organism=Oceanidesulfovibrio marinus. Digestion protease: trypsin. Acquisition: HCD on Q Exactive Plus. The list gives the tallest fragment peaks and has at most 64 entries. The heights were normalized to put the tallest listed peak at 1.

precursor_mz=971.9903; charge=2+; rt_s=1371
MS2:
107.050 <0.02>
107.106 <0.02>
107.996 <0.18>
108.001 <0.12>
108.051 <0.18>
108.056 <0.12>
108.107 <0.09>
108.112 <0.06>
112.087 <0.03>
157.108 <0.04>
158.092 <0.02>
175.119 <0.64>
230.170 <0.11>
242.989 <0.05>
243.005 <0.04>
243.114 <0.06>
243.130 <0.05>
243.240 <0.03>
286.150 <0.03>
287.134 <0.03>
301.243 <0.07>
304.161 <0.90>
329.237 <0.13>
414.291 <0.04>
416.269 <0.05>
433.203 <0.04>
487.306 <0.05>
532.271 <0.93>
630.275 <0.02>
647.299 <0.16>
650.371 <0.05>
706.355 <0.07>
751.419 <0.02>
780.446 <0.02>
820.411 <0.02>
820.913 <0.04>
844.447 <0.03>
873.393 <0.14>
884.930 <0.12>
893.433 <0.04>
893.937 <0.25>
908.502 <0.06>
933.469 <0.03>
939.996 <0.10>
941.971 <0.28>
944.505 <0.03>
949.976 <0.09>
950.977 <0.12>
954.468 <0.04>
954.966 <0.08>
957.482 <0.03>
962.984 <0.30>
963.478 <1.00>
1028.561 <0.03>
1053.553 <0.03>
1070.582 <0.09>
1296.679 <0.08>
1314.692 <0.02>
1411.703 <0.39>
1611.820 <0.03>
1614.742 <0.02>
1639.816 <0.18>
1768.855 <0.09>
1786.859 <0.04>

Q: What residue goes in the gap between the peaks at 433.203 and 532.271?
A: With a residue mass of 99.068, valine (V) matches the gap of 99.068.

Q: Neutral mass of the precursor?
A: The expression (m/z − 1.00728) × 2 evaluates to 1941.966 Da.

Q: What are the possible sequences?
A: (+229.16)-VSAYTYRPEDVEER
Probability: 0.99
Competing matches: none close

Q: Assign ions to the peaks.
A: 112.087: R-NH3 immonium; 157.108: y1-H2O; 158.092: y1-NH3; 175.119: y1; 230.170: intact tag; 286.150: y2-H2O; 287.134: y2-NH3; 301.243: a1; 304.161: y2; 329.237: b1; 416.269: b2; 433.203: y3; 487.306: b3; 532.271: y4; 630.275: y5-NH3; 647.299: y5; 650.371: b4; 706.355: b10++; 751.419: b5; 820.411: b12++; 820.913: b12++ isotope; 873.393: y7; 884.930: b13++; 962.984: p-H2O++; 963.478: p-NH3++; 1053.553: b7-NH3; 1070.582: b7; 1296.679: b9; 1411.703: b10; 1611.820: a12; 1614.742: y13; 1639.816: b12; 1768.855: b13

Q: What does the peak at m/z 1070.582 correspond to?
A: That peak, m/z 1070.582, is b7: the first 7 residues (VSAYTYR), charge 1+.